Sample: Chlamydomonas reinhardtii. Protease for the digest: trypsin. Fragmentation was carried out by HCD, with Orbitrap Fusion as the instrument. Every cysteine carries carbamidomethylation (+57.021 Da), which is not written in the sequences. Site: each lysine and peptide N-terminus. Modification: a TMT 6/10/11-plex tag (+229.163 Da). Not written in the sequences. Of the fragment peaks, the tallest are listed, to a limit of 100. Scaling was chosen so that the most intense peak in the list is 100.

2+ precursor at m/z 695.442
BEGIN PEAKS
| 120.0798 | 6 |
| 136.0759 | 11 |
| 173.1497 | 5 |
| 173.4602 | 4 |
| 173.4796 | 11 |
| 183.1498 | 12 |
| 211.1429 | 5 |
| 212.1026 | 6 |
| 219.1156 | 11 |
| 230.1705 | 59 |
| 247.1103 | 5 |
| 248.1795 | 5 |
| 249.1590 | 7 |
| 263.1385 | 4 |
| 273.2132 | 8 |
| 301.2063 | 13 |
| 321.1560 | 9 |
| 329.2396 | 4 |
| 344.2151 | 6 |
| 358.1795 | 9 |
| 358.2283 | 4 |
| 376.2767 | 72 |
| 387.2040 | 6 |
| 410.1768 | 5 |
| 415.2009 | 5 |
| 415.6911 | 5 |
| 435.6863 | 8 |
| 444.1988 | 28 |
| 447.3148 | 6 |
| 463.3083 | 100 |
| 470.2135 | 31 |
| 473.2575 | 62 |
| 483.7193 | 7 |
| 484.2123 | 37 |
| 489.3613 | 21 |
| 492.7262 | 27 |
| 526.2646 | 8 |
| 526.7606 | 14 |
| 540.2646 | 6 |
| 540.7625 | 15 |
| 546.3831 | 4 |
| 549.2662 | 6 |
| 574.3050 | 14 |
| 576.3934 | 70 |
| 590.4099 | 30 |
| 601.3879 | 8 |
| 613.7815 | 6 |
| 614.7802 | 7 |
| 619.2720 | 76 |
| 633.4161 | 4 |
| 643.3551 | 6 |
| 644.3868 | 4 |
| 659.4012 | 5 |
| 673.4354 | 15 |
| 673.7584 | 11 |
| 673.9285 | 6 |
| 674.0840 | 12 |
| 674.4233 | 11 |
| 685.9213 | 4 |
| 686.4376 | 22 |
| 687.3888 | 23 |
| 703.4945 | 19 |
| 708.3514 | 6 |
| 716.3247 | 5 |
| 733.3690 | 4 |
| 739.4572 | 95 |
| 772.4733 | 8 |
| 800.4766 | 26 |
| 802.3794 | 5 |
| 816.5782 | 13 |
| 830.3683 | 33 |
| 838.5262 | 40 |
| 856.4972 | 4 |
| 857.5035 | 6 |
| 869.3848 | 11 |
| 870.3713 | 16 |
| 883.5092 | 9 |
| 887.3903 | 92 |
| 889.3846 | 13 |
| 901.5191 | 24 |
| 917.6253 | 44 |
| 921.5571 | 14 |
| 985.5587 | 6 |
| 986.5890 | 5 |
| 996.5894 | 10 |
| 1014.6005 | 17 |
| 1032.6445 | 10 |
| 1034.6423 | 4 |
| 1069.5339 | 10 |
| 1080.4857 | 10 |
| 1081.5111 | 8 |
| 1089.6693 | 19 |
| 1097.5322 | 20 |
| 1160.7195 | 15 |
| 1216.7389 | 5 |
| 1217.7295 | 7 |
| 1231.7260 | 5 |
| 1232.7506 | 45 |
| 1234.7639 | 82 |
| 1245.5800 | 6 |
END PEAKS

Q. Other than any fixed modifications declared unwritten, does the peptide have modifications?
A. Nope.

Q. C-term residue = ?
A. The residue is lysine (K).

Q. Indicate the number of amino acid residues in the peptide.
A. Its length is 9 residues.

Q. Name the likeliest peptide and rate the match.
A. AGDTLLTIK
How sure: 99%

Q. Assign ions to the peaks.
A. 230.1705: cleaved tag | 273.2132: a1 | 301.2063: b1 | 358.2283: b2 | 376.2767: y1 | 473.2575: b3 | 489.3613: y2 | 574.3050: b4 | 590.4099: y3 | 686.4376: precursor-H2O^2 | 687.3888: b5 | 703.4945: y4 | 772.4733: a6 | 800.4766: b6 | 816.5782: y5 | 883.5092: b7-H2O | 901.5191: b7 | 917.6253: y6 | 996.5894: b8-H2O | 1014.6005: b8 | 1032.6445: y7 | 1089.6693: y8

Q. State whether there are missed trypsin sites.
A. No, none.

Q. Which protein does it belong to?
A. Uncharacterized protein (CHLRE_09g392867v5, A0A2K3DCH9), residues 2671 to 2679; the same sequence is also encoded elsewhere (other genes: 1).

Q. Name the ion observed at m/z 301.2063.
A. Assignment for m/z 301.2063: b1, i.e. the first residue (A), charge 1+.

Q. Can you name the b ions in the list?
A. b1, b2, b3, b4, b5, b6, b7 and b8.